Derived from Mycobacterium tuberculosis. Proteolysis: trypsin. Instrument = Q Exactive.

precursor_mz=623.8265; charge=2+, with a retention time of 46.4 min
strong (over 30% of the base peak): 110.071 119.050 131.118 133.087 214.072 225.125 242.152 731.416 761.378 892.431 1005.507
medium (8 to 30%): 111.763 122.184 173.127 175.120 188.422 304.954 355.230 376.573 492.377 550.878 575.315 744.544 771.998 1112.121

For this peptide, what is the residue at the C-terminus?
The residue is arginine (R).

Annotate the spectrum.
175.12 y1; 575.32 y5; 761.38 y7; 892.43 y8; 1005.51 y9; 242.15 b2; 355.23 b3; 225.13 b2-NH3

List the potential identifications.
{"LQLMADELTGR": 0.99}

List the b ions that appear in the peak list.
b2 and b3.